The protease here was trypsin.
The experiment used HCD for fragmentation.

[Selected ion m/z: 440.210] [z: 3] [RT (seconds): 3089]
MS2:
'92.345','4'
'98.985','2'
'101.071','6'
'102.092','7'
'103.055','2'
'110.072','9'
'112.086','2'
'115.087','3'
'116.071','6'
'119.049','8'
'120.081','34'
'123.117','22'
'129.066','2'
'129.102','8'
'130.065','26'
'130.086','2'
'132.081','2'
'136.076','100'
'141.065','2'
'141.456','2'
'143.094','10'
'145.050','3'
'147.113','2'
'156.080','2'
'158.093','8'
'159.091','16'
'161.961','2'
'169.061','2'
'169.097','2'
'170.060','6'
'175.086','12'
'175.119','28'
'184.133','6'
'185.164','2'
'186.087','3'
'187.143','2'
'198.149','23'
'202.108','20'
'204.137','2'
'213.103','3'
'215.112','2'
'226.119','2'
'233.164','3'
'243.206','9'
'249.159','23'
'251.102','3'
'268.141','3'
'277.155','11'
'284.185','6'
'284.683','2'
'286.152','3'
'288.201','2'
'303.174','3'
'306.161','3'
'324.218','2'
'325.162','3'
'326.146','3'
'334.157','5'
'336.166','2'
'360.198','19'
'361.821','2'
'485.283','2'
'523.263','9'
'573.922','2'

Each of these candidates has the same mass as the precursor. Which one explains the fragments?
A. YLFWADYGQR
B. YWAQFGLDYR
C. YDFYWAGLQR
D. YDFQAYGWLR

Option A. For the b and y ions, the match counts are 5 for A, 1 for B, 2 for C and 2 for D.

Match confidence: 95%
Peak assignments: 101.07 imm Q, 112.09 imm R-NH3, 120.08 imm F, 136.08 imm Y, 158.09 y1-NH3, 159.09 imm W, 175.12 y1, 186.09 internal GQ, 249.16 a2, 277.16 b2, 286.15 y2-NH3, 303.17 y2, 306.16 internal FW-CO, 334.16 internal FW, 360.20 y3, 523.26 y4